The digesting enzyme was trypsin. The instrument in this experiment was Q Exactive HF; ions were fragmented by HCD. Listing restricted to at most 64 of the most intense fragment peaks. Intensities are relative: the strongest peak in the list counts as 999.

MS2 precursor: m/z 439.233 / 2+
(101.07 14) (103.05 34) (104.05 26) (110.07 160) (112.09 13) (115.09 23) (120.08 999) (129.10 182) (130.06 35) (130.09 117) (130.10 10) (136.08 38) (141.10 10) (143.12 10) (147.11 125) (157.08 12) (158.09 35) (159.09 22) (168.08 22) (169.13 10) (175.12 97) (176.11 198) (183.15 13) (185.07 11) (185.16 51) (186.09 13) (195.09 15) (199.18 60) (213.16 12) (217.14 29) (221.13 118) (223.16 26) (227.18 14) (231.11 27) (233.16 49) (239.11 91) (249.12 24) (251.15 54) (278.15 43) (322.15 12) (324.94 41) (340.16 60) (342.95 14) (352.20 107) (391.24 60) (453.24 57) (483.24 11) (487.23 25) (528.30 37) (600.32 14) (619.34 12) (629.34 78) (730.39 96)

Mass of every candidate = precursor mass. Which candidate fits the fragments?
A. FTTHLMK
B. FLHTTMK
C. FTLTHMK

Candidate A. The matched b and y ions number 9 for A, 4 for B and 6 for C.

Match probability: 99%
Peak annotations: 104.05 = imm M; 110.07 = imm H; 120.08 = imm F; 129.10 = y(1)-H2O; 130.09 = y(1)-NH3; 147.11 = y(1); 221.13 = a(2); 223.16 = internal-HL-CO; 231.11 = b(2)-H2O; 239.11 = internal-TH; 249.12 = b(2); 251.15 = internal-HL; 278.15 = y(2); 322.15 = internal-TTH-H2O; 340.16 = internal-TTH; 352.20 = internal-THL; 391.24 = y(3); 453.24 = internal-TTHL; 483.24 = internal-THLM; 487.23 = b(4); 528.30 = y(4); 600.32 = b(5); 629.34 = y(5); 730.39 = y(6)